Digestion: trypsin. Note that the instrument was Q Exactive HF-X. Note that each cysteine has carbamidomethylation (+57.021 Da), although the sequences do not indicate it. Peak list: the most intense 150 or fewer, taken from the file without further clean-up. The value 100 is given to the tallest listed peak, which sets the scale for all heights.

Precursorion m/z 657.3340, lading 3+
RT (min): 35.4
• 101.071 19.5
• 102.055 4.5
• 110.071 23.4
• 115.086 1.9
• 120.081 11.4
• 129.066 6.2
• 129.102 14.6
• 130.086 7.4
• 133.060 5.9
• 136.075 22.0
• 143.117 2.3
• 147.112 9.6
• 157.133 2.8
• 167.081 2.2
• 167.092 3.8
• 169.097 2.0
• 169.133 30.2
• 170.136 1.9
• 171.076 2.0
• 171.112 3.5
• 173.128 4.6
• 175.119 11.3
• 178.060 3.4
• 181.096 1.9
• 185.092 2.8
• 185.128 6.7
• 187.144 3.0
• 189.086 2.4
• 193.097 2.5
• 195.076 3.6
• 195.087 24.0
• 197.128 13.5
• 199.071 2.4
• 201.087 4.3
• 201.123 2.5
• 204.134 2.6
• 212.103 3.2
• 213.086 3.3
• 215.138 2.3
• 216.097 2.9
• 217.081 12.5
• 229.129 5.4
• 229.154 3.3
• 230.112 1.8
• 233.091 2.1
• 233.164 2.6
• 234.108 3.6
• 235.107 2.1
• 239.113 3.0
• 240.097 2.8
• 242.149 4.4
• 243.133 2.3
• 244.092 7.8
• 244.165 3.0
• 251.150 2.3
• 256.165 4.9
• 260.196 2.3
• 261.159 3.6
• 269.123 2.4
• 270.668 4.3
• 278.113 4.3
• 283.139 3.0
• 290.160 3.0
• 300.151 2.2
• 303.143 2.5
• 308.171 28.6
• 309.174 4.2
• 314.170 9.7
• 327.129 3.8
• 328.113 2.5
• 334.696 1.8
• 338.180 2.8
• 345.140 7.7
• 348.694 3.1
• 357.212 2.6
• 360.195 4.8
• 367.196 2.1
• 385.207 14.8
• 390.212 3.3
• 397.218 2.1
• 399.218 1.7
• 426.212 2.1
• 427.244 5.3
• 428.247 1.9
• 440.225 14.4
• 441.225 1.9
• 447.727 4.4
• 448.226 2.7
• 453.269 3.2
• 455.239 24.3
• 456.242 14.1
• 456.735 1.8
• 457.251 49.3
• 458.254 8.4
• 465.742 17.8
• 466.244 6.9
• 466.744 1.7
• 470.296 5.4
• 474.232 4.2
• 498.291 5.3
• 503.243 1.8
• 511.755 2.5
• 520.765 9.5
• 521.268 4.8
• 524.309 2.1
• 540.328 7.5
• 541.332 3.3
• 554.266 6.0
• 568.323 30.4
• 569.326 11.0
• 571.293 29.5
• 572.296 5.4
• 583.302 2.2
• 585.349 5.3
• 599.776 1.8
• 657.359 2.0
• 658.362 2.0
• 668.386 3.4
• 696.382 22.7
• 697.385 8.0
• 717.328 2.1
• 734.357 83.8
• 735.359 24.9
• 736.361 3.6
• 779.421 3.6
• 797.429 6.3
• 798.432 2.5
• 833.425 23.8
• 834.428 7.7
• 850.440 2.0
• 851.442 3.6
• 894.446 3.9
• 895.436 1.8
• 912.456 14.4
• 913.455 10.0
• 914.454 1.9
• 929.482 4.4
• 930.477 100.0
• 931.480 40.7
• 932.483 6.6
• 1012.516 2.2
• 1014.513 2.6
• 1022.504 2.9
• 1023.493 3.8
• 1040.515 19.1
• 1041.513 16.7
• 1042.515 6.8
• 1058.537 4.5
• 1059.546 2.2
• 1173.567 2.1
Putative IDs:
1. GHLFLQTDQPVYNPGQR, probability 0.99
Backbone bonds with an ion: 14 of 16; Precursor neutral mass: 1968.980 Da
Fragment matches: 175.119 (y(1)), 360.195 (y(3)), 457.251 (y(4)), 229.129 (y(4)^2+), 571.293 (y(5)), 734.357 (y(6)), 833.425 (y(7)), 930.477 (y(8)), 465.742 (y(8)^2+), 1058.537 (y(9)), 1173.567 (y(10)), 195.087 (b(2)), 308.171 (b(3)), 455.239 (b(4)), 568.323 (b(5)), 696.382 (b(6)), 348.694 (b(6)^2+), 797.429 (b(7)), 399.218 (b(7)^2+), 912.456 (b(8)), 456.735 (b(8)^2+), 1040.515 (b(9)), 520.765 (b(9)^2+), 440.225 (y(4)-NH3), 554.266 (y(5)-NH3), 717.328 (y(6)-NH3), 290.160 (b(3)-H2O), 779.421 (b(7)-H2O), 390.212 (b(7)-H2O^2+), 894.446 (b(8)-H2O), 895.436 (b(8)-NH3), 447.727 (b(8)-H2O^2+), 1022.504 (b(9)-H2O), 1023.493 (b(9)-NH3), 511.755 (b(9)-H2O^2+), 167.092 (a(2)), 427.244 (a(4)), 540.328 (a(5)), 668.386 (a(6)), 1012.516 (a(9)), 169.133 (int PV-CO), 189.086 (int TD-CO), 197.128 (int PV), 199.071 (int TD-H2O), 212.103 (int NP), 216.097 (int DQ-CO), 217.081 (int TD), 230.112 (int QT), 233.164 (int LF-CO), 242.149 (int LQ), 244.092 (int DQ), 251.150 (int HL), 261.159 (int LF), 269.123 (int NPG), 278.113 (int YN), 283.139 (int PGQ), 327.129 (int QTD-H2O), 345.140 (int QTD), 474.232 (int PVYN), 101.071 (imm(Q)), 110.071 (imm(H)), 120.081 (imm(F)), 136.075 (imm(Y)), 170.136 (int PV-CO isotope), 309.174 (b(3) isotope), 428.247 (a(4) isotope), 441.225 (y(4)-NH3 isotope), 448.226 (b(8)-H2O^2+ isotope), 456.242 (b(4) isotope), 458.254 (y(4) isotope), 466.244 (y(8)^2+ isotope), 466.744 (y(8)^2+ 2nd isotope), 521.268 (b(9)^2+ isotope), 541.332 (a(5) isotope), 569.326 (b(5) isotope), 572.296 (y(5) isotope), 697.385 (b(6) isotope), 735.359 (y(6) isotope), 736.361 (y(6) 2nd isotope), 798.432 (b(7) isotope), 834.428 (y(7) isotope), 913.455 (b(8) isotope), 914.454 (b(8) 2nd isotope), 931.480 (y(8) isotope), 932.483 (y(8) 2nd isotope), 1041.513 (b(9) isotope), 1042.515 (b(9) 2nd isotope), 1059.546 (y(9) isotope)